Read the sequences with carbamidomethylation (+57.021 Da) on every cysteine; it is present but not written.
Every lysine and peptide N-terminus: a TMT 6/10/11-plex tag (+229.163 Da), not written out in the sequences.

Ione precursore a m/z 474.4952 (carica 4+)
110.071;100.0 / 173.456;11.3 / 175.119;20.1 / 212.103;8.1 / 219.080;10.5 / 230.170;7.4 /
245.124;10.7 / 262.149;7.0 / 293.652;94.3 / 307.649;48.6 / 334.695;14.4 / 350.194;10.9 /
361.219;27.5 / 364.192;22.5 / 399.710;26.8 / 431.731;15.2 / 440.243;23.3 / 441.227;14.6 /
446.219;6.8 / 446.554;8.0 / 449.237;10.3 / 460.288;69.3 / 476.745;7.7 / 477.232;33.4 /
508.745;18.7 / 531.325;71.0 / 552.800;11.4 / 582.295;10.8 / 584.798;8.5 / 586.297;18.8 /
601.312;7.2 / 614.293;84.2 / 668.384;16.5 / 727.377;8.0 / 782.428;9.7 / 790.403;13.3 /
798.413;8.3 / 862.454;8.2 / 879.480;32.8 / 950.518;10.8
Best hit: SCHLAM(ox)APNHAVVSR
Probability: 0.99
Not ruled out: -
Mods: oxidation on M6 | Formula: C76[13C]4H132N25[15N]O23S2 | Theoretical neutral mass: 1893.9505 Da | Error: +0.6 ppm | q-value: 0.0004 | Protein: Lactotransferrin (LTF, P02788) | Position in protein: 607-621 | Order not shown by the fragments: S1-C2
Assigned peaks:
ion	m/z
H immonium	110.071
y1	175.119
int(PN)	212.103
int(AM(ox))	219.080
tag ion	230.170
y2-17	245.124
y2	262.149
b3(2+)	307.649
y6(2+)	334.695
y3	361.219
b4(2+)	364.192
b5(2+)	399.710
y8-17(2+)	431.731
y8(2+)	440.243
a2	449.237
y4	460.288
b2	477.232
b7(2+)	508.745
y5	531.325
y11-64(2+)	552.800
y11(2+)	584.798
a3	586.297
b3	614.293
y6	668.384
b4	727.377
y7	782.428
b5	798.413
y8-17	862.454
y8	879.480
y9	950.518

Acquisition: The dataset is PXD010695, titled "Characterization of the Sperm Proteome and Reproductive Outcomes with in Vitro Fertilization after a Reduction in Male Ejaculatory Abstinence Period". Organism: Homo sapiens. Conditions of this sample: material: sperm from semen; clinical group: normal. Enzyme: trypsin. Fragmentation: HCD; instrument: Orbitrap Fusion.